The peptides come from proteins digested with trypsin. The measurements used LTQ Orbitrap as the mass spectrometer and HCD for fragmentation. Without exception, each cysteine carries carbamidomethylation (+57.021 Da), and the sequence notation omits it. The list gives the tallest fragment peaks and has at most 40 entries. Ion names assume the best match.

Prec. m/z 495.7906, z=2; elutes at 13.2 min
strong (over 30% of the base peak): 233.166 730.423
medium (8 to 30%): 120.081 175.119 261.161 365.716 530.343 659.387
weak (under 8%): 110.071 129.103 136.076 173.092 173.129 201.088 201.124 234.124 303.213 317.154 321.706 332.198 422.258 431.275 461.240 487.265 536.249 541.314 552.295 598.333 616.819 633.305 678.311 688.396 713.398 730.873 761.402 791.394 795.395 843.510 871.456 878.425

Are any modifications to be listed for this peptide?
No modifications to list.

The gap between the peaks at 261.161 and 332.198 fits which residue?
Gap of 71.037 observed, consistent with residue mass 71.037 for alanine (A).

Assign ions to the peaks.
175.119: y1
303.213: y2
431.275: y3
530.343: y4
659.387: y5
730.423: y6
365.716: y6(2+)
843.510: y7
422.258: y7(2+)
261.161: b2
332.198: b3
461.240: b4
713.398: y6-NH3
233.166: a2
173.092: int AE-CO
201.088: int AE
120.081: F immonium

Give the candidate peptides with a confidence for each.
  FIAEVQKR (0.99)

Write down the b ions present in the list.
b2, b3 and b4.

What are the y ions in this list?
y1, y2, y3, y4, y5, y6 and y7.